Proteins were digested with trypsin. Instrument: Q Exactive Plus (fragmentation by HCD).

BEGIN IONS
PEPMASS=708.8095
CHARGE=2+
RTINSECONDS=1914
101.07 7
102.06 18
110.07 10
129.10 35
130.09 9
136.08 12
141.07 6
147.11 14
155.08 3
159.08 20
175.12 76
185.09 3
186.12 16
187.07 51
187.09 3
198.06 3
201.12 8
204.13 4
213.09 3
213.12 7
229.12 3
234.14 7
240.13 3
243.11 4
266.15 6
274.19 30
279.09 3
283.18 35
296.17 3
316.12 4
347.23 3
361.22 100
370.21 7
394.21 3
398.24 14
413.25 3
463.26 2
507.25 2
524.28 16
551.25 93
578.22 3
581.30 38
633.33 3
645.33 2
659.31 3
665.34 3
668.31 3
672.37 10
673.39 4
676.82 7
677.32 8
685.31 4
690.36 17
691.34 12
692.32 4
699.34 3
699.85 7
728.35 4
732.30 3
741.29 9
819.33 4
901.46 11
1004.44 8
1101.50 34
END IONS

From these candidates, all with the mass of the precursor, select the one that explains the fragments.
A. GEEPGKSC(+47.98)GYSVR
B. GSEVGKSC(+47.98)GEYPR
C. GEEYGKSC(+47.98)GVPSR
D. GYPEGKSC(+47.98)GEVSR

A: GEEPGKSC(+47.98)GYSVR.

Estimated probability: 90%
Peak annotations: 175.12 is y1, 274.19 is y2, 361.22 is y3, 524.28 is y4, 581.30 is y5, 732.30 is y6, 819.33 is y7, 1004.44 is y9, 1101.50 is y10, 551.25 is y10++, 187.07 is b2, 316.12 is b3, 685.31 is b7, 159.08 is a2, 155.08 is internal-PG, 186.12 is internal-GK, 283.18 is internal-PGK, 370.21 is internal-PGKS, 578.22 is internal-PGKSC(+47.98)G, 102.06 is imm. E, 136.08 is imm. Y